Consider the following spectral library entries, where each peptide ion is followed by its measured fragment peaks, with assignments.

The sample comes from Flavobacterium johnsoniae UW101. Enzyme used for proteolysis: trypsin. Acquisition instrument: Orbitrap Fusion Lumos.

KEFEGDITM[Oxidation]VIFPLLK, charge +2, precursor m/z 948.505
183.148 ... 2426 internal-PL-CO
195.112 ... 651
211.143 ... 5332 internal-PL
213.122 ... 640
217.132 ... 697 internal-FP-CO
219.115 ... 707
233.426 ... 639
240.133 ... 3203 b2-H2O
242.185 ... 1122 y2-H2O
245.127 ... 865 internal-FP
249.088 ... 627 internal-TM[Oxidation]
249.123 ... 1014 internal-EF-CO
256.141 ... 653
258.143 ... 1194 b2
260.195 ... 5078 y2
277.116 ... 652 internal-EF
294.180 ... 1144
298.141 ... 740
302.099 ... 681 internal-EGD
324.227 ... 2485 internal-PLL
324.661 ... 623
348.156 ... 775 internal-TM[Oxidation]V
351.166 ... 775
357.103 ... 1009
358.210 ... 892 internal-IFP
369.172 ... 778
373.278 ... 894 y3
386.516 ... 697
387.200 ... 697 b3-H2O
405.212 ... 1318 b3
443.299 ... 815
451.714 ... 928 b8-H2O++
461.240 ... 1047 internal-ITM[Oxidation]V
470.331 ... 10000 y4
470.364 ... 942
472.074 ... 823
534.255 ... 769 b4
560.194 ... 834
583.771 ... 717 b10++
617.399 ... 4019 y5
623.542 ... 749
706.302 ... 1874 b6
730.484 ... 865 y6
791.390 ... 1121 a7
819.382 ... 1898 b7
876.393 ... 645
902.424 ... 817 b8-H2O
903.429 ... 1312
912.587 ... 1101 y8-CH4SO
920.426 ... 912 b8
967.455 ... 901
1003.467 ... 1199 b9-CH4SO
1013.636 ... 1083 y9-CH4SO
1067.464 ... 1852 b9
1081.529 ... 705
1102.536 ... 1183 b10-CH4SO
1103.538 ... 1287 b10-CH4SO M+1
1166.531 ... 3228 b10
1215.610 ... 1632
1279.610 ... 1481 b11
1353.191 ... 623
1363.696 ... 756
1426.688 ... 1104 b12
1674.858 ... 811
Match probability: 0.99

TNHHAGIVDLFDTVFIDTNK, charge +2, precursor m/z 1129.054
201.122 ... 1166 internal-TV
209.102 ... 2234 internal-HA
217.080 ... 1355 internal-DT
226.117 ... 1912
233.163 ... 1783
244.128 ... 1619 y2-NH3
247.129 ... 1287 internal-HH-CO
261.155 ... 5439 y2
275.124 ... 1844 internal-HH
291.118 ... 1315
328.150 ... 1125
335.145 ... 2581 b3-H2O
346.138 ... 1271
353.155 ... 10000 b3
362.201 ... 5884 y3
376.185 ... 1930 internal-DLF
379.207 ... 1461 internal-HAGI
445.193 ... 1963
459.219 ... 1975 y4-H2O
462.219 ... 4451 a4
473.188 ... 1442 b4-NH3
473.228 ... 2842
477.228 ... 7397 y4
488.199 ... 1476
490.213 ... 5581 b4
529.769 ... 1377 b10++
533.254 ... 1132 a5
543.240 ... 1212 b5-H2O
544.224 ... 1333 b5-NH3
561.250 ... 4651 b5
574.249 ... 1136
590.310 ... 2996 y5
592.260 ... 1184
593.302 ... 1548
603.305 ... 1383 b11++
618.271 ... 3696 b6
660.817 ... 2001 b12++
673.316 ... 1461
702.335 ... 4028 b13-H2O++
703.356 ... 2939 a7
706.382 ... 1213
711.339 ... 1907 b13++
711.841 ... 2401 b13++ M+1
714.324 ... 1050 b7-NH3
730.362 ... 1467
731.354 ... 4653 b7
737.378 ... 5420 y6
752.369 ... 1183
760.874 ... 1285 b14++
830.421 ... 3269 b8
836.449 ... 1578 y7
937.489 ... 2401 y8
945.448 ... 3872 b9
1052.518 ... 1403 y9
1058.531 ... 3560 b10
1199.583 ... 1517 y10
1205.603 ... 1332 b11
1320.625 ... 1494 b12
1321.627 ... 2023 b12 M+1
1403.664 ... 1666 b13-H2O
1421.677 ... 1112 b13
1427.689 ... 1154 y12
1696.864 ... 1543 y15
1697.847 ... 1115
Match probability: 0.99

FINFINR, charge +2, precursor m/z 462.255
110.070 ... 407
120.080 ... 7148 F immonium
129.102 ... 226
132.238 ... 101
139.264 ... 115
146.936 ... 104
147.112 ... 142
158.091 ... 186 y1-NH3
166.395 ... 118
175.118 ... 1155 y1
176.201 ... 115
187.143 ... 354
204.133 ... 242
215.138 ... 157
228.133 ... 421 internal-IN
229.079 ... 120
233.163 ... 6865 a2
234.122 ... 588 internal-NF-CO
246.529 ... 142
255.107 ... 132
261.158 ... 995 b2
262.117 ... 1008 internal-NF
272.134 ... 869 y2-NH3
275.714 ... 129
289.160 ... 623 y2
308.192 ... 123
318.202 ... 151
368.191 ... 215
375.201 ... 1207 b3
379.206 ... 161
385.217 ... 310 y3-NH3
391.131 ... 129
402.244 ... 1009 y3
407.545 ... 126
427.194 ... 148
444.233 ... 1713
444.269 ... 346
491.539 ... 126
549.312 ... 2024 y4
559.297 ... 199
600.308 ... 228
612.417 ... 143
628.316 ... 190
645.349 ... 173
646.327 ... 1526 y5-NH3
657.300 ... 152
663.353 ... 10000 y5
674.320 ... 396
708.365 ... 244
776.436 ... 948 y6
787.405 ... 248
815.866 ... 180
Match probability: 0.99

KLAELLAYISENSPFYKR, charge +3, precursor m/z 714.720
175.118 ... 2284 y1
185.127 ... 585 internal-LA
189.085 ... 485 internal-SE-CO
197.163 ... 999
201.085 ... 935 internal-AE
217.080 ... 559 internal-SE
217.132 ... 411 internal-PF-CO
235.106 ... 385 internal-AY
242.184 ... 553 b2
245.127 ... 401 internal-PF
249.158 ... 693
272.123 ... 398
292.164 ... 470 internal-YK
298.211 ... 501 internal-LLA
303.212 ... 579 y2
313.223 ... 461 b3
314.169 ... 2293 internal-LAE
348.189 ... 854 internal-LAY
355.701 ... 1066 y5++
371.190 ... 452
385.206 ... 520
399.257 ... 361
408.189 ... 440 internal-PFY
427.252 ... 1306 internal-LAEL
442.263 ... 414 b4
449.249 ... 376 y3-NH3
466.275 ... 1320 y3
498.290 ... 838
515.327 ... 592
527.352 ... 443 a5
555.347 ... 1347 b5
564.274 ... 689 y9++
613.342 ... 1485 y4
626.382 ... 409
640.435 ... 373 a6
661.351 ... 750
668.430 ... 1700 b6
693.367 ... 646 y5-NH3
710.393 ... 6612 y5
711.469 ... 603 a7
721.455 ... 444 b7-H2O
722.444 ... 481 b7-NH3
739.467 ... 5069 b7
789.445 ... 433
797.425 ... 3332 y6
874.531 ... 514 a8
884.519 ... 424 b8-H2O
894.441 ... 1479 y7-NH3
902.528 ... 4789 b8
911.467 ... 4695 y7
1015.610 ... 955 b9
1022.497 ... 461 y8-H2O
1023.490 ... 655 y8-NH3
1040.509 ... 2467 y8
1084.628 ... 374 b10-H2O
1109.528 ... 699 y9-H2O
1110.517 ... 2489 y9-NH3
1127.539 ... 10000 y9
1223.597 ... 581 y10-NH3
1240.621 ... 2721 y10
1403.684 ... 1993 y11
1474.718 ... 1349 y12
1587.797 ... 380 y13
1588.805 ... 514 y13 M+1
Match probability: 0.99